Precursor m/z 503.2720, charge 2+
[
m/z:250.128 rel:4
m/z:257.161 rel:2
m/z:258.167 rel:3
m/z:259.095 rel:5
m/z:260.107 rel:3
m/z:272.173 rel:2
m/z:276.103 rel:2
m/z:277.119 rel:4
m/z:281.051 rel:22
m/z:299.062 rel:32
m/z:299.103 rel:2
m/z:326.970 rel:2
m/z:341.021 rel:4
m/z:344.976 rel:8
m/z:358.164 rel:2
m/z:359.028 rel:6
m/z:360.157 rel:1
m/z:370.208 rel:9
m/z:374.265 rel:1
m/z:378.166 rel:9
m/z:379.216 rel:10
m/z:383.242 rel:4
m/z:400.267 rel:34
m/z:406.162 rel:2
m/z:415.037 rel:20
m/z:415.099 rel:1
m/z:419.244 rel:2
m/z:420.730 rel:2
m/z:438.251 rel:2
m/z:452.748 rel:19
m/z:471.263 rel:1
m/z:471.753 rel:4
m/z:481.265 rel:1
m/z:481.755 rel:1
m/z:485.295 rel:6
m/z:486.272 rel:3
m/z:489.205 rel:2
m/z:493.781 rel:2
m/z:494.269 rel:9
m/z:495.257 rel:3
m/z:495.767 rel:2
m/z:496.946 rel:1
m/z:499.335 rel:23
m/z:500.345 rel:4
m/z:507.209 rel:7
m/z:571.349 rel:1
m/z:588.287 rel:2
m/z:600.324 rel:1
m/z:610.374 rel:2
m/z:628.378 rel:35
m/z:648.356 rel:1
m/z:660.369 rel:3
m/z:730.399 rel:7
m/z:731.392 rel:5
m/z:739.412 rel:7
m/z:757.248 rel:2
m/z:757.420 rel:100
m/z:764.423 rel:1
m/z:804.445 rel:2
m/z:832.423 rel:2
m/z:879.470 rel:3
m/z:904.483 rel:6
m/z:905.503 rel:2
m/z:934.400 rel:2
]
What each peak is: y3 +PKR (400.267), y4 +V (499.335), y5 +E (628.378), y6 +E (757.420), y6^2 (379.216), y7 +F (904.483), y7^2 (452.748), b3 +TFE (378.166), b4 +E (507.209), y3-NH3 (383.242), y5-H2O (610.374), y6-H2O (739.412), y6-H2O^2 (370.208), b3-H2O (360.157), prec-H2O^2 (494.269), internal-FE (277.119), internal-EEV (358.164), internal-FEE (406.162)
Interpretation: TFEEVPKR
How sure: 0.99
Elemental formula: C45H72N12O14
Mass error: +0.3 ppm
Intensity explained: 59%
Bonds covered: 5 of 7
Source protein: Serine/threonine protein phosphatase, 2C family (MXAN_5349, Q1D1H4)
Taxon: Myxococcus xanthus
Measured neutral mass: 1004.529 Da
Residues whose order the peaks leave open: P6-R8

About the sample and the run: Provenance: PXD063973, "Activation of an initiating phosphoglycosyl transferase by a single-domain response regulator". Organism of origin: Myxococcus xanthus DK 1622. Experimental condition: strain: DK1622 background; material: cells. Peptides were generated by digestion with trypsin. The instrument was Orbitrap Exploris 480, and the fragmentation method was HCD.